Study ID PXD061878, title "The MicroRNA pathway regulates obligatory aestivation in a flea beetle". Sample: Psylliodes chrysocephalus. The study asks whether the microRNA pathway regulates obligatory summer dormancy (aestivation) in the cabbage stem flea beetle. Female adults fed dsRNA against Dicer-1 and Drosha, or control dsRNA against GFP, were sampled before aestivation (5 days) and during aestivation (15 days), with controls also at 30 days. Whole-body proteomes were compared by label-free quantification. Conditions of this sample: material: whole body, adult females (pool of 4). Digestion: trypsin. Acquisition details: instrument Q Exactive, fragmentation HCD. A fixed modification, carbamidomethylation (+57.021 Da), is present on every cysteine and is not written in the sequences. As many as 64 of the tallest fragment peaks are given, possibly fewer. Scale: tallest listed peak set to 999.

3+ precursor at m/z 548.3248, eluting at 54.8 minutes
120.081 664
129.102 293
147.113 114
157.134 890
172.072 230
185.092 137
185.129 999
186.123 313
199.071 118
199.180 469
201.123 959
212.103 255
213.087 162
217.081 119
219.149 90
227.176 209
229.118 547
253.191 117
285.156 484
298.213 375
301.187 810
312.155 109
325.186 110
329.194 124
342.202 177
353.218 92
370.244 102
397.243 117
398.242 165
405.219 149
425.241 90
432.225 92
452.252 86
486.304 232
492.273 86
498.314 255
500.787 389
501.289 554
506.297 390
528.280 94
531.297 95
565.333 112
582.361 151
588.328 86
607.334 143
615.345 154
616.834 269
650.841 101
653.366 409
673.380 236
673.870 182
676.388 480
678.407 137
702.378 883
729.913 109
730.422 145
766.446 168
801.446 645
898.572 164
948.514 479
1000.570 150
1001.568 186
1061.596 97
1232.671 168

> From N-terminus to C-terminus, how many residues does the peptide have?
16 residues long.

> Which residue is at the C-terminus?
Lysine (K).

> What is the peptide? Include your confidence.
* LALLGNLFVSEGKPGK | firm

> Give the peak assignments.
mz,ion
120.081,imm(F)
129.102,y(1)-18
147.113,y(1)
157.134,a(2)
172.072,internal-GN
185.129,b(2)
186.123,y(2)-18
199.071,internal-SE-18
199.180,internal-LL-28
217.081,internal-SE
227.176,internal-LL
285.156,internal-LGN
298.213,b(3)
301.187,y(3)
398.242,internal-LLGN
432.225,internal-GNLF
486.304,y(5)
531.297,y(10)^2+
565.333,b(6)-17
582.361,b(6)
588.328,y(11)^2+
615.345,y(6)
616.834,y(12)^2+
673.380,y(13)^2+
702.378,y(7)
729.913,y(14)^2+
801.446,y(8)
948.514,y(9)
1061.596,y(10)
1232.671,y(12)

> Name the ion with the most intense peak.
The annotation at m/z 185.129 is b(2), which stands for the first 2 residues (LA), charge 1+.

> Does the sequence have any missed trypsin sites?
No, none.